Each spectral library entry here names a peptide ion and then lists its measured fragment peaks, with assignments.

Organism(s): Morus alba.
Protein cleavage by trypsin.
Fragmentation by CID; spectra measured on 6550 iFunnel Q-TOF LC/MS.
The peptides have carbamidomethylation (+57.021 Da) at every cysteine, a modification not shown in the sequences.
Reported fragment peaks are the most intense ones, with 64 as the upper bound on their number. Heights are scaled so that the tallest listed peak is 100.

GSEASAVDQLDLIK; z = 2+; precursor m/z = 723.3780
{1232.552, 14}
{1186.530, 14} [b12]
{1172.638, 29} [y11]
{1101.779, 14}
{1101.614, 31} [y10]
{1068.474, 23}
{1030.346, 13}
{1014.575, 16} [y9]
{1000.918, 14}
{944.536, 32}
{943.548, 50} [y8]
{897.924, 13}
{855.508, 37}
{844.480, 48} [y7]
{758.446, 14}
{739.278, 13}
{714.877, 15} [parent-NH3 2+]
{714.362, 30} [parent-H2O 2+]
{705.349, 21}
{701.347, 31}
{696.856, 18}
{674.896, 17}
{672.306, 41}
{668.354, 18}
{654.717, 31}
{638.276, 20}
{635.259, 14}
{622.228, 29}
{613.827, 28}
{612.307, 17}
{608.299, 26}
{602.412, 14}
{602.284, 19} [b7]
{565.267, 14}
{550.283, 14}
{488.304, 17} [y4]
{432.186, 14}
{428.256, 31}
{415.254, 17}
{414.264, 25}
{414.171, 32}
{412.223, 17}
{398.155, 14}
{397.138, 14}
{373.279, 35} [y3]
{345.141, 31} [b4]
{327.122, 18} [b4-H2O]
{288.119, 20} [internal-SEA]
{275.046, 15}
{274.109, 65}
{270.111, 18}
{256.089, 47} [b3-H2O]
{229.084, 19}
{212.044, 13}
{184.075, 13}
{147.110, 100} [y1]
{145.060, 85} [b2]
{143.079, 60}
{136.075, 14}
{127.050, 29} [b2-H2O]
{86.095, 32} [immonium L/I]
{71.085, 16}
{70.064, 25}
{60.043, 34} [immonium S]
Probability: 0.99

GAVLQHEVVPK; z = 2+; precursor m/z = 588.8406
{1048.598, 9} [y9]
{1045.515, 8}
{974.509, 20}
{949.544, 8} [y8]
{933.517, 20} [b9]
{837.465, 16}
{834.435, 21} [b8]
{789.406, 22}
{737.341, 8}
{736.366, 21}
{735.383, 13} [b7]
{706.381, 32}
{675.320, 46}
{596.209, 9}
{579.323, 10}
{576.239, 11}
{574.366, 9}
{571.351, 13} [y5]
{570.332, 10}
{568.980, 14}
{552.356, 15}
{552.331, 16}
{540.216, 25}
{516.793, 11}
{503.305, 13}
{500.353, 15}
{480.163, 19}
{478.752, 36}
{475.282, 13} [y8 2+]
{473.060, 11}
{444.255, 8}
{420.193, 8}
{417.215, 25}
{416.215, 10}
{398.043, 15}
{389.178, 17}
{385.162, 9}
{371.171, 16}
{356.187, 15}
{355.160, 12}
{343.201, 12}
{319.155, 8}
{292.158, 19}
{273.080, 14}
{249.097, 8}
{244.165, 100} [y2]
{239.646, 8}
{228.133, 56} [b3]
{226.150, 12}
{216.129, 8}
{203.088, 20}
{187.107, 13}
{183.106, 17}
{149.132, 8}
{147.110, 24} [y1]
{143.117, 17}
{133.041, 9}
{130.065, 8}
{104.052, 41}
{102.054, 14} [immonium E]
{86.092, 9}
{84.080, 17} [immonium K-NH3]
{72.079, 98} [immonium V]
{60.044, 27}
Probability: 0.98